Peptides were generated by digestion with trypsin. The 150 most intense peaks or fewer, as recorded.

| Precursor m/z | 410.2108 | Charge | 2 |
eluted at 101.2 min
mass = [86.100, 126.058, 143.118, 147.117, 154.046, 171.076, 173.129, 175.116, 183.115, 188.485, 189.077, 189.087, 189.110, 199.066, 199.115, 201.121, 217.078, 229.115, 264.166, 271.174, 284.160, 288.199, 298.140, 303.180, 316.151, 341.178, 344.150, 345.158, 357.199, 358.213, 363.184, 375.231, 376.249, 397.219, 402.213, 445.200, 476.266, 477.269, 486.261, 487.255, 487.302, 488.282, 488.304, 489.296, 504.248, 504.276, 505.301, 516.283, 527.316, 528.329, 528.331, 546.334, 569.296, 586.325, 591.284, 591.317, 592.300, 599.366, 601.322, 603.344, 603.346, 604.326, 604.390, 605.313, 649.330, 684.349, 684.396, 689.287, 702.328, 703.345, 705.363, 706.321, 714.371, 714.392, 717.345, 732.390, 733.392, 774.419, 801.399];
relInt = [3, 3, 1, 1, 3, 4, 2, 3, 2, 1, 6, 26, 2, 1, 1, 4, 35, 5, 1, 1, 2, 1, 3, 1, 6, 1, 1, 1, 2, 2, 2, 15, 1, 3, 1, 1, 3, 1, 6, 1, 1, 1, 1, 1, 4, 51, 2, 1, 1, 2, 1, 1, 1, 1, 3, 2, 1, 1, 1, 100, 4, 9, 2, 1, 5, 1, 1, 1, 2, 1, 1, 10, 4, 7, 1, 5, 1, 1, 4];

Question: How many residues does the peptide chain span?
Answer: 7 amino acid residues.

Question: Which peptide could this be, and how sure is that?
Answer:
#1 SEVESIR: 99%

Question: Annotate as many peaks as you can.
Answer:
175.116,y1
288.199,y2
375.231,y3
504.276,y4
603.346,y5
732.390,y6
217.078,b2
316.151,b3
445.200,b4
271.174,y2-NH3
358.213,y3-NH3
486.261,y4-H2O
487.255,y4-NH3
586.325,y5-NH3
714.371,y6-H2O
298.140,b3-H2O
189.087,a2
173.129,internal-SI-CO
201.121,internal-SI
733.392,y6 iso1

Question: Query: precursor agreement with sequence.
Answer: Against the calculated m/z of 410.2140, the error is -7.7 ppm.